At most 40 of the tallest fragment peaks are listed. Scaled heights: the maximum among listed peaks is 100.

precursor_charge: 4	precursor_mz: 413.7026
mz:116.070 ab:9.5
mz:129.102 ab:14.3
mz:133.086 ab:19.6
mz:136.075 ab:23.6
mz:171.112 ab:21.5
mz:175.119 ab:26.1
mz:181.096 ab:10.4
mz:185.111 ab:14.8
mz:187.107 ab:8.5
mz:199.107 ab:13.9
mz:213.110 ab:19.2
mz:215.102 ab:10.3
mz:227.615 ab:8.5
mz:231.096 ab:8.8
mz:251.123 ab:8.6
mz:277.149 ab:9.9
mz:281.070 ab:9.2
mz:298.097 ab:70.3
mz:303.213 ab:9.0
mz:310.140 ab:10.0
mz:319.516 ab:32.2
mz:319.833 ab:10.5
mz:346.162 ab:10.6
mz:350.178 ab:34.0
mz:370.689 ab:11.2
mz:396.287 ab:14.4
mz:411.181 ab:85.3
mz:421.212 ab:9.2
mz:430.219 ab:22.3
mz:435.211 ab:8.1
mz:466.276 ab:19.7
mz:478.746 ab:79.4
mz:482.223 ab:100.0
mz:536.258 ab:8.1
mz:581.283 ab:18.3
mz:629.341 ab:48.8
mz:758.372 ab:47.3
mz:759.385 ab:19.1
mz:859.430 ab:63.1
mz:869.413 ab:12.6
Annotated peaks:
175.119 y1
303.213 y2
466.276 y3
629.341 y4
859.430 y6
430.219 y6^2
478.746 y7^2
536.258 y8^2
298.097 b2
411.181 b3
482.223 b4
581.283 b5
370.689 y5-H2O^2
421.212 y6-H2O^2
171.112 int(AV)
181.096 int(PT-H2O)
187.107 int(VD-CO)
199.107 int(PT)
215.102 int(VD)
231.096 int(TE)
136.075 immonium Y
Likeliest peptide: C[Carbamidomethyl]HLAVDPTEYYKR (confident)
Modified residues: carbamidomethylation on C1
Molecular formula: C73H110N20O22S
Theoretical neutral mass: 1650.7824 Da
Precursor mass error: -0.7 ppm
Matched intensity: 68%
Backbone bonds with an ion: 10 of 12
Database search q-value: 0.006
Protein match: Mucin-2 (Muc2, Q80Z19)

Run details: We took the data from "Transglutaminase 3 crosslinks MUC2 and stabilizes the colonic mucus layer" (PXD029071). The sample is from Mus musculus. The study asks whether transglutaminase 3 (TGM3) cross-links the MUC2 mucin and stabilizes the colonic mucus layer. Colonic mucus from wild-type and Tgm3 knockout mice was separated by composite agarose-PAGE, and MUC2 bands were excised and analysed by LC-MS/MS to characterise the mucin. The sample: strain: C57BL/6N; material: colonic mucus, MUC2 gel band; genotype: wild type. The proteins were cleaved with trypsin. Spectra were acquired on Q Exactive HF.